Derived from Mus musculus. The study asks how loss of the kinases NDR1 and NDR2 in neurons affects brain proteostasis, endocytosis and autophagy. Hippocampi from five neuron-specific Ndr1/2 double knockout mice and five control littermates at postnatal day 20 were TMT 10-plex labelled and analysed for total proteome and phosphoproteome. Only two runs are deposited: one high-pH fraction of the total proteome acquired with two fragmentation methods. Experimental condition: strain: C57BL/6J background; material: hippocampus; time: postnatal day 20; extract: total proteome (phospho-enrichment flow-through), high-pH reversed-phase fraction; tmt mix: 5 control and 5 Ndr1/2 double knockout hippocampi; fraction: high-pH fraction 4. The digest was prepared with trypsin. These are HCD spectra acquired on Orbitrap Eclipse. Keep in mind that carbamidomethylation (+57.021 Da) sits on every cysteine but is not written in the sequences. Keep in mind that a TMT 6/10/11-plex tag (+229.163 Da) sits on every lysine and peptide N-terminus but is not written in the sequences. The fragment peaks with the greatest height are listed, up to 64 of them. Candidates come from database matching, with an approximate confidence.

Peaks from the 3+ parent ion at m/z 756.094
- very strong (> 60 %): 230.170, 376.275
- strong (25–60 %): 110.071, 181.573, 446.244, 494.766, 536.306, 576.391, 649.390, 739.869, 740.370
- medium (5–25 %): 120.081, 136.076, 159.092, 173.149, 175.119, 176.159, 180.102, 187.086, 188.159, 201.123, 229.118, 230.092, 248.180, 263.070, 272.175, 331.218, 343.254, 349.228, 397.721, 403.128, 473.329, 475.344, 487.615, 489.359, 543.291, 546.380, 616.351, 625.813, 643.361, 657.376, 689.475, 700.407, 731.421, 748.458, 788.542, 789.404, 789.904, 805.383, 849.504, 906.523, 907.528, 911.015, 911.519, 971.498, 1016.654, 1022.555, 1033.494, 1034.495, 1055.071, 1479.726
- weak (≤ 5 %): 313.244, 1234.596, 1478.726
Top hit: TN[Deamidated]GLRTDFDLDVISLK
Confidence: very strong
Mods: deamidation on N2
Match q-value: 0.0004
Protein: Glutamate receptor ionotropic, kainate 2 (Grik2, P39087)
Location: 380-395
Protein's organism: Mus musculus
Precursor neutral mass: 2265.260 Da
Order not shown by the fragments: G3-L4, R5-D7, F8-D9, L10-D11
Interpreted peaks:
tag ion	230.17
y(1)	376.28
b(2)	446.24
y(3)	576.39
b(11) 2+ isotope	740.37
b(11) 2+	739.87
b(7) 2+	494.77
Imm-F	120.08
b(9) 2+	625.81
y(2)	489.36
y(14) 2+ isotope	911.52
y(4)	689.48
y(5)	788.54
b(1)	331.22
b(12) 2+ isotope	789.90
b(12) 2+	789.40
y(7)	1016.65
b(11) isotope	1479.73
y(14) 2+	911.02
b(7)-NH3	971.50
b(4)	616.35
b(11)	1478.73